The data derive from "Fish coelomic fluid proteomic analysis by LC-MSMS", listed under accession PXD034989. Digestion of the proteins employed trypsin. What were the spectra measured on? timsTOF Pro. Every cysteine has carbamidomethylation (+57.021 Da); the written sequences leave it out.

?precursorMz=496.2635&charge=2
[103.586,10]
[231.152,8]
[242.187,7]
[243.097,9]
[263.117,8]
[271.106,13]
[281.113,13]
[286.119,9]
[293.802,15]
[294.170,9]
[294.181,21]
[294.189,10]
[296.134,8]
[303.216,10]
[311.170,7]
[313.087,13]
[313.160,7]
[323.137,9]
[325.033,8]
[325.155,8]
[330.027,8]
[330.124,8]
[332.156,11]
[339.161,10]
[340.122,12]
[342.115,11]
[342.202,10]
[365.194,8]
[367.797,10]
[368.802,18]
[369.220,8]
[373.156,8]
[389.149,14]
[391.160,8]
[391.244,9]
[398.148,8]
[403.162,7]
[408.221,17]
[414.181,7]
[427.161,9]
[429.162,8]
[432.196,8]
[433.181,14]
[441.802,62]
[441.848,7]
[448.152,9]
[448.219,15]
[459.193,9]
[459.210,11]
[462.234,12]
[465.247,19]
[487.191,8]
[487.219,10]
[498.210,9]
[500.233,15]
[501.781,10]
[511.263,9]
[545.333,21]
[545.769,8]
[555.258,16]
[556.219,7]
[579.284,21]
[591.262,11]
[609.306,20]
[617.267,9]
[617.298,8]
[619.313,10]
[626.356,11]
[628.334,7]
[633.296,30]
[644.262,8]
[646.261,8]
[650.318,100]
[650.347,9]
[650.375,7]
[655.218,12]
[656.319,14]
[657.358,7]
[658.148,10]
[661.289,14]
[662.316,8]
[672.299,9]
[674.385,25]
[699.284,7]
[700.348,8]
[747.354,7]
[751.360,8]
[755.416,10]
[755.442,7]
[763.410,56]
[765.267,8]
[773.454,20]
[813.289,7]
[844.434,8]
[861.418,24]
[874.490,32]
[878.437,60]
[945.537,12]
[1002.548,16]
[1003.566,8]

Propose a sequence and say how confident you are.
LDIANGNFK
Estimated confidence: near certain, 99%

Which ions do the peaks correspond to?
y_2 = 294.18; b_3 = 342.20; y_3 = 408.22; internal NGNF = 433.18; y_4-NH3 = 448.22; y_4 = 465.25; y_5 = 579.28; y_6-NH3 = 633.30; y_6 = 650.32; y_7 = 763.41; y_8-NH3 = 861.42; y_8 = 878.44

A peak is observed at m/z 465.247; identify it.
The peak at m/z 465.247 is assigned to y_4, which represents the last 4 residues (GNFK), charge 1+.

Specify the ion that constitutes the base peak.
The peak at m/z 650.318 is assigned to y_6, which represents the last 6 residues (ANGNFK), charge 1+.